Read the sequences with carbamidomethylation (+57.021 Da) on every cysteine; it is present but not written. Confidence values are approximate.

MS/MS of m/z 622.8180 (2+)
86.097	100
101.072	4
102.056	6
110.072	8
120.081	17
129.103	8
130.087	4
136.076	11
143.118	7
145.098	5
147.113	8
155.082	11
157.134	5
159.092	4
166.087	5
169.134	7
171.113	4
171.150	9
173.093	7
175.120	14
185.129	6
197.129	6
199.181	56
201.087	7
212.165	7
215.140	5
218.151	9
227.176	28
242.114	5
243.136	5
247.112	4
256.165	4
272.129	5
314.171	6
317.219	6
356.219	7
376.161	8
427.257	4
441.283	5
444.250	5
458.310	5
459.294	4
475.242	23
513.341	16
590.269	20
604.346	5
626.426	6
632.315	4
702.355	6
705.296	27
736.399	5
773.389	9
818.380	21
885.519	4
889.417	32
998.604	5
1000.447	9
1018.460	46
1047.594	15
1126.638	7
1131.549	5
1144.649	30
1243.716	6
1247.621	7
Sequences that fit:
1) LLEAIDDWNR 0.99
Mods: none
Theoretical neutral mass: 1243.6197 Da
Precursor error: +1.4 ppm
Explained intensity: 59%
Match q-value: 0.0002
Observed mass: 1243.621 Da
Order taken from the database: W8-N9
Assignments: 86.097 (immonium L/I) | 199.181 (a2) | 1018.460 (y8) | 889.417 (y7) | 227.176 (b2) | 705.296 (y5) | 475.242 (y3) | 818.380 (y6) | 590.269 (y4) | 175.120 (y1) | 1000.447 (y8-H2O) | 173.093 (internal-EA-CO) | 201.087 (internal-EA) | 356.219 (b3) | 102.056 (immonium E) | 314.171 (internal-LEA) | 185.129 (internal-AI) | 1131.549 (y9) | 157.134 (internal-AI-CO) | 243.136 (internal-LE) | 215.140 (internal-LE-CO) | 427.257 (b4) | 159.092 (immonium W)

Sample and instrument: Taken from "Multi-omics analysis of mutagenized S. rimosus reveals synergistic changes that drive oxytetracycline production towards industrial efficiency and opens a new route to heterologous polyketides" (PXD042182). Species: Streptomyces rimosus subsp. rimosus. Conditions of this sample: material: cells. Cleaved with trypsin. Spectra were acquired on Q Exactive HF. Processing: isotope clusters collapsed and converted to charge 1; other peaks left as measured.